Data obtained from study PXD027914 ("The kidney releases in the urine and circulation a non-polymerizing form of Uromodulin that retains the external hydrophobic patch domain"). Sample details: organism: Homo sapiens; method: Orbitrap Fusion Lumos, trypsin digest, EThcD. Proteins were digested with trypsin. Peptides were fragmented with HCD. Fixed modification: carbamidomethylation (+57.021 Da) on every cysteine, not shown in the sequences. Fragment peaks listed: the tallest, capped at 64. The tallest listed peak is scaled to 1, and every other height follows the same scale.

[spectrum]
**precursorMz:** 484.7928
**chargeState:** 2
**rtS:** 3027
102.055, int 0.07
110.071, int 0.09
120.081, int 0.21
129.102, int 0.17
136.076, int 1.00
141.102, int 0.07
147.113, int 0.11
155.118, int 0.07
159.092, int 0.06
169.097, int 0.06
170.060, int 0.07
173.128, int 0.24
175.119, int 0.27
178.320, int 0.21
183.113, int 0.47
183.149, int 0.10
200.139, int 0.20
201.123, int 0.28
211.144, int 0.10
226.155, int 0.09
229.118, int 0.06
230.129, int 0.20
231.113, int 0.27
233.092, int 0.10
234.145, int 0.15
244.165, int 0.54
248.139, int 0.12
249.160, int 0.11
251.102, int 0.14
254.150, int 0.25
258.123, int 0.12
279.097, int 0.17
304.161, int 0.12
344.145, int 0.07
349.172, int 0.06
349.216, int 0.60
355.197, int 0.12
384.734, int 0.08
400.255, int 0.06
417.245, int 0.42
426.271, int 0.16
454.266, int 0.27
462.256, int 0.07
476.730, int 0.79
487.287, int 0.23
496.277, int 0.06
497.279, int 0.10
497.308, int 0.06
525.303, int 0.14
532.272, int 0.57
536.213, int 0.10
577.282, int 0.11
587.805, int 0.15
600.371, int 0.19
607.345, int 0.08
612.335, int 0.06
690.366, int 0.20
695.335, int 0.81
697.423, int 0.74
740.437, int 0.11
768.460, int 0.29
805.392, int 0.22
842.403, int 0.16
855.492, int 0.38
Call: LSAPISGVPK [tentative] / LSAPLSGVPK [tentative]
These differ only by I and L, which have the same mass.
Peaks accounted for under the best match: y1-H2O = 129.102; y1 = 147.113; a2 = 173.128; b2-H2O = 183.113; b2 = 201.123; y2-H2O = 226.155; y2 = 244.165; b3-H2O = 254.150; y7(2+) = 349.216; PISG internal = 355.197; y8(2+) = 384.734; y4 = 400.255; PISGV internal = 454.266; y5 = 487.287; y6 = 600.371; y7 = 697.423; y8 = 768.460; y9 = 855.492